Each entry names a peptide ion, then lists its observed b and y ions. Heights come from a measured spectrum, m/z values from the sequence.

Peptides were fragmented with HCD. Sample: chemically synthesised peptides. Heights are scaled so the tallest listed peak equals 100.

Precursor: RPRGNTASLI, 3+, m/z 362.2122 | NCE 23
132.102 35 y1+
245.186 2 y2+
291.167 1 b5++
341.691 2 b6++
377.209 6 b7++
420.725 100 b8++
477.267 100 b9++
753.411 1 b7+
840.443 2 b8+

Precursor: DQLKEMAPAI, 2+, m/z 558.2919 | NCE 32
132.102 93 y1+
203.139 14 y2+
244.093 64 b2+
300.192 94 y3+
357.177 16 b3+
371.229 12 y4+
457.226 20 b8++
502.269 17 y5+
745.355 22 b6+
816.392 100 b7+
872.491 24 y8+
984.482 35 b9+

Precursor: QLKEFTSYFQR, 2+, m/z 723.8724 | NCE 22
242.150 25 b2+
370.245 10 b3+
499.287 9 b4+
603.301 100 y9++
613.309 8 y4+
659.843 12 y10++
700.341 26 y5+
801.389 35 y6+
948.457 60 y7+
1077.500 80 y8+
1205.595 43 y9+

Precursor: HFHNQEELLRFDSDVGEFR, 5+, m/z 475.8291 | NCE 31
175.119 32 y1+
254.629 2 y4++
268.622 11 b4++
285.135 18 b2+
304.164 2 y5++
322.187 69 y2+
332.651 24 b5++
397.172 26 b6++
422.194 4 b3+
451.230 16 y3+
461.694 24 b7++
508.251 100 y4+
518.236 9 b8++
522.920 10 b12+++
536.236 7 b4+
536.241 7 y9++
551.930 8 b13+++
590.273 13 b14+++
607.320 8 y5+
734.340 22 b18+++
783.876 7 b12++
884.906 11 b14++
977.469 8 y16++

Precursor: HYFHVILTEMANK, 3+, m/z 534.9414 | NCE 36
147.113 45 y1+
261.156 30 y2+
293.132 78 b4++
301.130 32 b2+
332.193 21 y3+
342.666 50 b5++
399.208 25 b6++
448.198 46 b3+
455.750 5 b7++
463.233 19 y4+
570.795 6 b9++
585.257 100 b4+
592.276 13 y5+
684.325 45 b5+
693.324 34 y6+
797.409 14 b6+
806.408 28 y7+
919.492 17 y8+

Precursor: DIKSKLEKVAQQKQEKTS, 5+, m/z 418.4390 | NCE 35
106.050 100 y1+
207.098 84 y2+
229.118 29 b2+
286.674 3 b5++
296.650 4 y5++
335.193 44 y3+
343.216 8 b6++
347.882 3 b9+++
357.213 21 b3+
360.698 13 y6++
424.727 14 y7++
425.574 9 y11+++
444.245 22 b4+
464.235 41 y4+
468.588 7 y12+++
471.785 15 b8++
488.757 14 y8++
506.283 25 y13+++
524.275 62 y9++
548.981 17 y14+++
573.809 36 y10++
577.992 34 y15+++
585.332 15 b15+++
592.294 26 y5+
620.690 19 y16+++
620.867 6 b11++
637.857 23 y11++
702.378 17 y12++
720.389 20 y6+
758.920 11 y13++
814.467 9 b7+
848.447 6 y7+
1047.543 4 y9+

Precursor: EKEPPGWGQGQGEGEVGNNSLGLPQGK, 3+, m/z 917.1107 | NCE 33
147.113 2 y1+
204.134 12 y2+
258.145 6 b2+
332.193 6 y3+
387.187 16 b3+
429.246 100 y4+
441.211 1 b8++
484.240 2 b4+
542.330 5 y5+
581.293 1 b5+
592.325 1 y12++
599.351 19 y6+
626.291 1 b12++
638.314 2 b6+
690.813 1 b13++
712.435 7 y7+
719.323 1 b14++
778.389 1 y16++
783.845 2 b15++
799.467 6 y8+
824.394 4 b7+
833.379 2 b16++
881.415 2 b8+
913.510 4 y9+
1009.474 2 b9+
1027.553 3 y10+
1066.495 1 b10+
1084.575 11 y11+
1182.072 1 y24++
1183.643 4 y12+
1194.554 2 b11+
1251.575 1 b12+
1312.686 1 y13+
1369.707 2 y14+
1380.618 1 b13+
1437.639 1 b14+
1555.771 1 y16+
1566.682 1 b15+
1665.750 1 b16+

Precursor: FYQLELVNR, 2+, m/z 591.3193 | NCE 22
175.119 6 y1+
289.162 30 y2+
311.139 60 b2+
315.682 1 y5++
388.230 35 y3+
436.253 59 y7++
439.198 75 b3+
501.314 43 y4+
517.785 23 y8++
552.282 21 b4+
630.357 79 y5+
681.324 16 b5+
743.441 100 y6+
794.408 11 b6+
871.500 97 y7+
893.477 7 b7+
1007.520 1 b8+
1034.563 6 y8+

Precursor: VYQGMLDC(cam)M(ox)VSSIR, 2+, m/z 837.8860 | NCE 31
175.119 49 y1+
263.139 34 b2+
375.235 35 y3+
391.198 26 b3+
434.704 6 y7++
448.219 23 b4+
462.267 68 y4+
561.336 22 y5+
706.820 6 y12++
708.371 9 y6+
868.402 62 y7+
983.428 100 y8+
1096.513 82 y9+
1227.553 23 y10+
1284.574 100 y11+
1412.633 24 y12+

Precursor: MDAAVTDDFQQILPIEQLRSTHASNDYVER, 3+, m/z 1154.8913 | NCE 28
175.119 19 y1+
247.075 18 b2+
318.112 52 b3+
389.149 46 b4+
488.217 13 b5+
566.293 30 y4+
681.320 3 y5+
717.840 5 y12++
819.319 4 b8+
838.411 11 y14++
902.932 8 y15++
953.432 6 y8+
1008.001 100 y17++
1064.543 56 y18++
1090.491 5 y9+
1121.085 27 y19++
1185.114 26 y20++
1249.143 23 y21++
1322.677 28 y22++
1380.191 20 y23++
1391.677 4 b25++
1448.673 3 b13+
1488.228 60 y25++
1537.763 17 y26++
1573.281 3 y27++
1675.815 4 y14+

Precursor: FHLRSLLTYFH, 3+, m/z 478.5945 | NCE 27
156.077 85 y1+
233.608 1 y3++
277.664 4 b4++
284.132 3 y4++
285.135 55 b2+
303.145 20 y2+
321.180 6 b5++
340.674 2 y5++
377.722 24 b6++
398.219 3 b3+
434.264 21 b7++
466.208 9 y3+
484.787 19 b8++
518.782 9 y8++
554.320 1 b4+
566.319 16 b9++
567.256 21 y4+
575.324 100 y9++
639.853 3 b10++
641.352 1 b5+
643.854 22 y10++
680.340 7 y5+
754.436 7 b6+
793.424 1 y6+
867.520 3 b7+
880.456 1 y7+
968.568 5 b8+
1131.631 9 b9+

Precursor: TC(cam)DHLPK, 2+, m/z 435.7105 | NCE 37
147.113 56 y1+
244.166 100 y2+
262.086 9 b2+
357.250 7 y3+
514.171 30 b4+
609.336 11 y5+
627.255 10 b5+
769.366 6 y6+